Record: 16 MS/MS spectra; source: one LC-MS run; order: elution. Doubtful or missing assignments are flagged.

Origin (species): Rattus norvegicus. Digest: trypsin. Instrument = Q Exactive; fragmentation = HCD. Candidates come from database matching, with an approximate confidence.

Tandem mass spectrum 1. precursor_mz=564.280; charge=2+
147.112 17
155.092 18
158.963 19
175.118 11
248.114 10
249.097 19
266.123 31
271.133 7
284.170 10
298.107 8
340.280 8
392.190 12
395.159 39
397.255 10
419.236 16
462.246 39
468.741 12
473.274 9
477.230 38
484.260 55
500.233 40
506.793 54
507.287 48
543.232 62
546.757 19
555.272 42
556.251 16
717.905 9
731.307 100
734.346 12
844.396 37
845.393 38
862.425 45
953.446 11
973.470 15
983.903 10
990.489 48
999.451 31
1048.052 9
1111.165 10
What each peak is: y1 +K (147.112) | y2 +H (284.170) | y3 +L (397.255) | y7 (862.425) | y8 +Q (990.489) | b2 +HQ (266.123) | b6 (731.307) | b7 +L (844.396) | y8-NH3 (973.470) | b2-H2O (248.114) | b2-NH3 (249.097) | precursor-H2O++ (555.272) | b7 13C (845.393)
Ranked matches:
* HQQLSDLHK with a sodium ion in place of a proton (+21.982 Da); the site is not settled (confidence 90%)
Observed mass: 1126.545 Da

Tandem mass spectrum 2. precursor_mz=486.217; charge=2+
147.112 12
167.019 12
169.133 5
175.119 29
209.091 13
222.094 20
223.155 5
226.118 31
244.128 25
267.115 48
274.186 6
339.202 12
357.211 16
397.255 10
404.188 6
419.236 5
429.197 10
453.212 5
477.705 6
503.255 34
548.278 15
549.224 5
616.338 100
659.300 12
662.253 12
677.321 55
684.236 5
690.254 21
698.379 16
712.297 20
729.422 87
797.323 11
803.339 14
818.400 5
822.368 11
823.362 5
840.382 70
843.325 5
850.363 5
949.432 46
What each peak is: y1 +K (147.112) | y3 +HL (397.255) | y4 +E[Cation:Na] (548.278) | y5 +E (677.321) | y6 +Y (840.382) | y6-H2O (822.368) | y6-NH3 (823.362) | a2 (267.115) | precursor-NH3++ (477.705)
Ranked matches:
* MYEEHLK, carrying a sodium ion in place of a proton (+21.982 Da) at an undetermined site (confidence 90%)
Observed mass: 970.419 Da

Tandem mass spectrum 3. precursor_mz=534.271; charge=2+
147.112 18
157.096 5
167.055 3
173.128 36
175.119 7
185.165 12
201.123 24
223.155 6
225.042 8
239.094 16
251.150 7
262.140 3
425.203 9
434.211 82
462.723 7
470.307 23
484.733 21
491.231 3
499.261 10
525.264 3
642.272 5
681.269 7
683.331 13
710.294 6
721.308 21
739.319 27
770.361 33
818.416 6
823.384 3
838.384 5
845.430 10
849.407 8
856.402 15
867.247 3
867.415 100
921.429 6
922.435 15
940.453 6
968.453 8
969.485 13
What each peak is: y1 +K (147.112) | y4 +QID[Cation:Na] (525.264) | y6 +GT (683.331) | y7 +S (770.361) | y8 +P (867.415) | y8++ (434.211) | y9 +T (968.453) | y9++ (484.733) | b2 +VT (201.123) | b9 (921.429) | y8-H2O (849.407) | y8-H2O++ (425.203) | a2 (173.128)
Ranked matches:
* VTPSGTQIDK with a sodium ion in place of a proton (+21.982 Da) (unlocalised) (confidence 90%)
Observed mass: 1066.527 Da

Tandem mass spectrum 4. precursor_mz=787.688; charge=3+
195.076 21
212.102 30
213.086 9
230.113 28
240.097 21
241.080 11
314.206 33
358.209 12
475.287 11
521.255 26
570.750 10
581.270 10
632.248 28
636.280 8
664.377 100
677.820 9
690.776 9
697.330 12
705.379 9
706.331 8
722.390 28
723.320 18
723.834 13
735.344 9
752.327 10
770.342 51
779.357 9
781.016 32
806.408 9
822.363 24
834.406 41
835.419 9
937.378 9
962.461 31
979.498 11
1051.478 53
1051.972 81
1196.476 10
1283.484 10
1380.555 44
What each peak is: y5 (521.255) | y6 +D (636.280) | y7 +W (822.363) | y8 +D (937.378) | y11 +SGD (1196.476) | y12 +S (1283.484) | y13 +P (1380.555) | y13++ (690.776) | y20++ (1051.478) | b9 (979.498) | b2-H2O (240.097) | b2-NH3 (241.080) | b5-NH3 (581.270) | b7-NH3 (735.344) | b8-NH3 (834.406) | b9-NH3 (962.461) | a2 (230.113) | precursor-H2O+++ (781.016) | y20++ 13C (1051.972)
Ranked matches:
* QEPSRPGVQPSSGDDWDSSEAK via the M+2 peak (confidence 90%)
Molecular formula: C97H147N29O40; Theoretical neutral mass: 2358.0360 Da; Observed mass: 2360.042 Da (M+2 peak); Stretches of unproven order: Q1-E2, P3-Q9, S12-D14, S18-K22

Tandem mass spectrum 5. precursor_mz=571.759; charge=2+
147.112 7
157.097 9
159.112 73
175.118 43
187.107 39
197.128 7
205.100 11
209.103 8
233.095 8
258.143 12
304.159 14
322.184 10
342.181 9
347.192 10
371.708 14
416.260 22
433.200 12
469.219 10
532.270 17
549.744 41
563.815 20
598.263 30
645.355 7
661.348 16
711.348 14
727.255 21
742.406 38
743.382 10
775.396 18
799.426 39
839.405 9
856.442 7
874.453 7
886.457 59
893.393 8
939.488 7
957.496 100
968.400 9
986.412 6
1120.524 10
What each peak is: -
Ranked matches: unidentified
Observed mass: 1141.503 Da

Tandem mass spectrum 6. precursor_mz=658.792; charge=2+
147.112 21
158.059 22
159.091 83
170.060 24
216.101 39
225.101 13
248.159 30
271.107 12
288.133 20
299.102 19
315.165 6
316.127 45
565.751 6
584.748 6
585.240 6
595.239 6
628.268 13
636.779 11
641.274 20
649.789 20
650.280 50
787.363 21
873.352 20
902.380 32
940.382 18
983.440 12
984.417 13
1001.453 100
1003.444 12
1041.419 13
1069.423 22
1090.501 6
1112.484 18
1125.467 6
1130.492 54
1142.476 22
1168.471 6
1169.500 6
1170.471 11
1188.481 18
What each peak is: y1 +K (147.112) | y2 +T (248.159) | y6 (787.363) | y7 +D (902.380) | y8 +V (1001.453) | y9 +E (1130.492) | y9++ (565.751) | b2 +WE (316.127) | b7 (940.382) | b8 +E (1069.423) | b9 +T (1170.471) | y8-H2O (983.440) | y9-H2O (1112.484) | a2 (288.133) | a9 (1142.476) | precursor-H2O++ (649.789) | precursor-NH3++ (650.280) | W immonium (159.091)
Ranked matches:
* WEVDEMKETK with a sodium ion in place of a proton (+21.982 Da); the site is not settled (confidence 90%)
Observed mass: 1315.569 Da

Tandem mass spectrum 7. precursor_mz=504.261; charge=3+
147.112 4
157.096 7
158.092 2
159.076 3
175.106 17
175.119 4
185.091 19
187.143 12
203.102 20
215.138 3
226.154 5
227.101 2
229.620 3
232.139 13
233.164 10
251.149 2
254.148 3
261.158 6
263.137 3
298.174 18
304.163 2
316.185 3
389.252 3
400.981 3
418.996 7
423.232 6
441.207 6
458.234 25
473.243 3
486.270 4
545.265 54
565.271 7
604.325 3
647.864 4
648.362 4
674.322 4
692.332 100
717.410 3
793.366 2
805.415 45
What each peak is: y1 +K (147.112) | y5 (604.325) | y6 +I (717.410) | b2 +HL (251.149) | b5 +EQG (565.271) | b7 +PM (793.366)
Ranked matches:
* HLEQGPMIEQLSK via the M+1 peak (confidence 40%)
Observed mass: 1509.761 Da (M+1 peak)

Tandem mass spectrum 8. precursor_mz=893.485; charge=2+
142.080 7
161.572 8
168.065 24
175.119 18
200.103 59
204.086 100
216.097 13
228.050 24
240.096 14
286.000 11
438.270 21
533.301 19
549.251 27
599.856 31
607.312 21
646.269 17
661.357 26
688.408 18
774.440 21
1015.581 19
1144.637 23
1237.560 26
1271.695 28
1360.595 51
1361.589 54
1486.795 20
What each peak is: y1 +R (175.119) | y5 (533.301) | y6 +Q (661.357) | y7 +L (774.440) | y9 +QL (1015.581) | y11 +QQ (1271.695) | y13 +SQ (1486.795) | b2 +AQ (200.103)
Ranked matches:
* AQVSQQQQLLQSTAVR via the M+1 peak (confidence 99%)
Molecular formula: C74H129N25O26; Theoretical neutral mass: 1783.9541 Da; Observed mass: 1784.955 Da (M+1 peak); Stretches of unproven order: A1-Q2, S4-Q5, Q8-L9, S12-V15

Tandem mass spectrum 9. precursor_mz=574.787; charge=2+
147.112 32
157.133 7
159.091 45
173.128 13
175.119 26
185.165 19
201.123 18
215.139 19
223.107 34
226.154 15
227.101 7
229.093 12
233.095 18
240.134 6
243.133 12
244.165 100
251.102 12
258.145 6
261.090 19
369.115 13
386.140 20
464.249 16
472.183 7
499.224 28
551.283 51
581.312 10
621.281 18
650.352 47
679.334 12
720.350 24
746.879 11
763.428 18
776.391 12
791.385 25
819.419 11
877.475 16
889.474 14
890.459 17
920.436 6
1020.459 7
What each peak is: y1 +K (147.112) | y2 +P (244.165) | y4 +GY (464.249) | y5 +S (551.283) | y6 +V (650.352) | y7 +L (763.428) | y8 +N (877.475) | b4 (386.140) | b5 +L (499.224) | y2-H2O (226.154) | b4-NH3 (369.115) | int NN (229.093)
Ranked matches:
* [Carbamyl]-GGNNLVSGYPK (confidence 80%)
Observed mass: 1147.559 Da

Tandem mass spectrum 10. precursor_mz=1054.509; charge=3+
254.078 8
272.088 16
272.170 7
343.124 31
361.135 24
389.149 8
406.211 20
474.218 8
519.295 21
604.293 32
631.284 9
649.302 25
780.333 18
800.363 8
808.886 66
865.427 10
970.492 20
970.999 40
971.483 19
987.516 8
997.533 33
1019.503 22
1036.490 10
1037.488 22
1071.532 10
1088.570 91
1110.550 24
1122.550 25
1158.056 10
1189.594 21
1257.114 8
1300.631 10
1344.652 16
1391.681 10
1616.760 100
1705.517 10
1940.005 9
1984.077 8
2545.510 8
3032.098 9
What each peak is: y2 +PR (272.170) | y11 (1189.594) | y16 (1616.760) | y16++ (808.886) | y17++ +L (865.427) | y19++ +PL (970.492) | y25++ (1257.114) | y26++ +S (1300.631) | b4 (361.135) | b5 +L (474.218) | y28-H2O++ (1391.681) | b3-H2O (272.088) | b4-H2O (343.124) | y19++ 13C (970.999)
Ranked matches:
* DSSALSSAQASSEPLLPEGSGPSSSQMATKPR via the M+1 peak (confidence 90%)
Molecular formula: C129H214N38O52S; Theoretical neutral mass: 3159.4990 Da; Observed mass: 3160.505 Da (M+1 peak); Stretches of unproven order: D1-A4, A8-E13, P14-L15, P17-G21, P22-K30, P31-R32

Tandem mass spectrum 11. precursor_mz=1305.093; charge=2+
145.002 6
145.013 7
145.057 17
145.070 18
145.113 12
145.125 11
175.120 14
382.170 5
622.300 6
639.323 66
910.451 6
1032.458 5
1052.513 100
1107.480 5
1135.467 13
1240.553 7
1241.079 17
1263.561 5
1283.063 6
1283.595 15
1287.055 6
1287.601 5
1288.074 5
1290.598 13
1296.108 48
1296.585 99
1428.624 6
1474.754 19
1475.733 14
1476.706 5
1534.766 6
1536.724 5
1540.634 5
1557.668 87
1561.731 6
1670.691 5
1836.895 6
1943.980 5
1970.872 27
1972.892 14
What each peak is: y1 +R (175.120) | y5 (639.323) | y8 +AAE (910.451) | y10 +AA (1052.513) | y14 (1474.754) | y18 (1836.895) | b11 (1135.467) | b15 (1557.668) | b20 (1970.872) | y5-NH3 (622.300) | b15-NH3 (1540.634) | precursor-H2O++ (1296.108) | precursor-NH3++ (1296.585)
Ranked matches:
* ESTAAYQTSSSPPIDAAAAEPYGFR plus a sodium ion in place of a proton (+21.982 Da), site not determined (confidence 40%)
Observed mass: 2608.171 Da

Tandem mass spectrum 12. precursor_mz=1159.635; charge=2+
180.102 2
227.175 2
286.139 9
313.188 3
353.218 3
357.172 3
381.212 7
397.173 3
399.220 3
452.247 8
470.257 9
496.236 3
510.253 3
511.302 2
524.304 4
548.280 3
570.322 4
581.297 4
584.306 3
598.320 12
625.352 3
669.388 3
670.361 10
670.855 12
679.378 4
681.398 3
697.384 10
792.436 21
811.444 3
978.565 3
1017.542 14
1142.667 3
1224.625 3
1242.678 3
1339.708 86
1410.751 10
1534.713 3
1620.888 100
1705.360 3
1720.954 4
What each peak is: y5 (511.302) | y8 +PPS (792.436) | y11 +PGA (1017.542) | y13 +PQ (1242.678) | y14 +P (1339.708) | y14++ (670.361) | y15 +A (1410.751) | y17 +PL (1620.888) | b3 +EGV (286.139) | b4 +L (399.220) | b5 +A (470.257) | b6 +Q (598.320) | b7 +V (697.384) | b10 +PLA (978.565) | b4-H2O (381.212) | b5-H2O (452.247) | b6-NH3 (581.297) | b7-H2O (679.378) | a6 (570.322) | int LAQ (313.188) | int PPQPGA (548.280)
Ranked matches:
* EGVLAQVPLAPPQPGAPPSPAPAR via the M+1 peak (confidence 85%)
* EGVLAQVPLAPPQPGAPSPPAPAR via the M+1 peak (confidence 5%)
Molecular formula: C105H169N29O30; Theoretical neutral mass: 2316.2590 Da; Observed mass: 2317.255 Da (M+1 peak); Stretches of unproven order: E1-V3, P8-L9, P12-Q13, P14-A16, P17-S19, P20-R24

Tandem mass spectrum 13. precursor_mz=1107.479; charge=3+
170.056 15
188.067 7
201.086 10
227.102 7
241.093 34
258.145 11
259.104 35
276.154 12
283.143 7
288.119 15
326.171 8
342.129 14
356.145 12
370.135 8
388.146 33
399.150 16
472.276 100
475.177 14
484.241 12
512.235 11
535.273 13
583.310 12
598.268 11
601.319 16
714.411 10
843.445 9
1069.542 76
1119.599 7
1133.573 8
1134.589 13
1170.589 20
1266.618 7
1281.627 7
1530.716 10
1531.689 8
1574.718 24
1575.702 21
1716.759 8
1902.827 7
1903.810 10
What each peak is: y2 +EK (276.154) | y4 +PV (472.276) | y5 +E (601.319) | y7 +EL (843.445) | y9 +PE (1069.542) | y9++ (535.273) | y10 +T (1170.589) | y15 (1716.759) | y17 +GE (1902.827) | b2 +[Carbamyl]-GS (188.067) | b3 +A (259.104) | b4 +E (388.146) | b5 +S (475.177) | y2-H2O (258.145) | y5-H2O (583.310) | y11-NH3 (1281.627) | b2-H2O (170.056) | b3-H2O (241.093) | b4-H2O (370.135) | int AE (201.086) | int PE (227.102) | int SAE (288.119) | int EPV (326.171) | int PDE (342.129) | int PEE (356.145) | int PDEG (399.150) | int PDEGI (512.235) | int PEELE (598.268)
Ranked matches:
* [Carbamyl]-GSAESPDEGITTTEGEGECEQTPEELEPVEK (confidence 40%)
Observed mass: 3319.415 Da

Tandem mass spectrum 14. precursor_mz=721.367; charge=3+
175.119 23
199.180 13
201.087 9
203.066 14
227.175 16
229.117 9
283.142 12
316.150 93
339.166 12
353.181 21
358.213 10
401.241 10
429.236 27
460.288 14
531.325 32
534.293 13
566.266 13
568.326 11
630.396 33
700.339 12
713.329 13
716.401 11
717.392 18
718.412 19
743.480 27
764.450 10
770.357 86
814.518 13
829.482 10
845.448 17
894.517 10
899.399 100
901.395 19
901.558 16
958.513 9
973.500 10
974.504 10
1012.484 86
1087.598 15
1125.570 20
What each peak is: y1 +R (175.119) | y4 +ALT (460.288) | y5 +A (531.325) | y6 +V (630.396) | y7 +L (743.480) | y8 +A (814.518) | y9 +S (901.558) | y11 +DA (1087.598) | b6 (700.339)
Ranked matches:
* GHTQYLASSEDASALVAALTR via the M+1 peak (confidence 90%)
Molecular formula: C92H149N27O33; Theoretical neutral mass: 2160.0811 Da; Observed mass: 2161.079 Da (M+1 peak); Stretches of unproven order: G1-L6, A7-E10, D11-A12, A18-T20

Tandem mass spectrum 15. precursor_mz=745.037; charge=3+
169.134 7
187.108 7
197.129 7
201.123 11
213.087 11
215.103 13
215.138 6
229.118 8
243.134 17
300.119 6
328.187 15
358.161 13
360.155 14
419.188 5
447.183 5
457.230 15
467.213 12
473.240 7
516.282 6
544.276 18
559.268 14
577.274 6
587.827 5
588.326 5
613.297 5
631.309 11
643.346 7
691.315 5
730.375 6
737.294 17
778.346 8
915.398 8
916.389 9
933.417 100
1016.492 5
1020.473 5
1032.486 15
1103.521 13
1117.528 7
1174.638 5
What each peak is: y9 (1020.473) | y10 +P (1117.528) | y10++ (559.268) | b2 +SV (187.108)
Ranked matches:
* SVTFSPDLGPIPPEGLGDYNR via the M+2 peak (confidence 60%)
Observed mass: 2232.089 Da (M+2 peak)

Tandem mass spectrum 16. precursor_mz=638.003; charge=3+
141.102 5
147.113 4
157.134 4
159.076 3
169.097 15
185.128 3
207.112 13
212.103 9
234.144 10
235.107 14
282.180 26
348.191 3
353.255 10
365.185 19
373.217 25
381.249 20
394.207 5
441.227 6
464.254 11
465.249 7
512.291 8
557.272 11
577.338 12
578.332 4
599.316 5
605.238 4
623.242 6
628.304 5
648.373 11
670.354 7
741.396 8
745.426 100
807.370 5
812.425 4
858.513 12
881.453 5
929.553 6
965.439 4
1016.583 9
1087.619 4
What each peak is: y1 +K (147.113) | y2 +S (234.144) | y3 +M (365.185) | y4 +V (464.254) | y5 +L (577.338) | y6 +A (648.373) | y7 +P (745.426) | y7++ (373.217) | y8 +L (858.513) | y9 +A (929.553) | y10 +S (1016.583) | y11 +A (1087.619) | b2 +YA (235.107) | b3 +I (348.191) | b8-H2O (807.370) | b10-H2O (965.439) | a2 (207.112) | int PA-CO (141.102) | int AI-CO (157.134) | int SA (159.076) | int PA (169.097) | int AI (185.128) | int ALP (282.180) | int PALV (381.249) | int PALVM (512.291)
Ranked matches:
* YAIC[Dioxidation]SALAASALPALVMSK (confidence 85%)
Molecular formula: C84H142N20O26S2; Theoretical neutral mass: 1910.9846 Da; Observed mass: 1910.987 Da; Stretches of unproven order: Y1-A2, C4-A8